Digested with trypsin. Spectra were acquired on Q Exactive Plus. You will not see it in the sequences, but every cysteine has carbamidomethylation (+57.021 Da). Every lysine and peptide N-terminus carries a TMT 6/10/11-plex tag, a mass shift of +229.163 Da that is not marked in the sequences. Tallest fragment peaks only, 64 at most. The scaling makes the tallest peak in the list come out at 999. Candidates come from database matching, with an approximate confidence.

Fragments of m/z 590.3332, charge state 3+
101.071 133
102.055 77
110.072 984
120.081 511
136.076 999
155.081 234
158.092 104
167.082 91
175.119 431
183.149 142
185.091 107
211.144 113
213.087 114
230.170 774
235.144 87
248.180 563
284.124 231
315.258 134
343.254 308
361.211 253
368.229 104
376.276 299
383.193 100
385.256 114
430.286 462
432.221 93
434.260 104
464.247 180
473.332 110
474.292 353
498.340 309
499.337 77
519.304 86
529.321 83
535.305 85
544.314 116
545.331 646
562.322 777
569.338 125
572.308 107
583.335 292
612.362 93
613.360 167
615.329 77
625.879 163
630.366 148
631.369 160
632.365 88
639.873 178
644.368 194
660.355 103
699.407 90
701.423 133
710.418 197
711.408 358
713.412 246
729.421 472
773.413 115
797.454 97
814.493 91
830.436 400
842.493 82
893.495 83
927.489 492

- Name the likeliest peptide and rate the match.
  {"MLAPSIPGEVLQER": 0.99}

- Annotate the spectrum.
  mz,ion
101.07,imm(Q)
102.06,imm(E)
158.09,y1-NH3
175.12,y1
230.17,intact tag
284.12,PGE internal
361.21,b1
383.19,PGEV internal
432.22,y3
464.25,y8++
474.29,b2
545.33,b3
644.37,y5
701.42,a5
711.41,b5-H2O
729.42,b5
773.41,y6
830.44,y7
842.49,b6
927.49,y8

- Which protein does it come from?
  Inter-alpha-trypsin inhibitor heavy chain 4 (ITIH4, A0A8C0M760), residues 762 to 775.

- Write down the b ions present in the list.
  b1, b2, b3, b5 and b6.

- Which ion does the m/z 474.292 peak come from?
  The signal at m/z 474.292 is annotated b2: the first 2 residues (ML), charge 1+.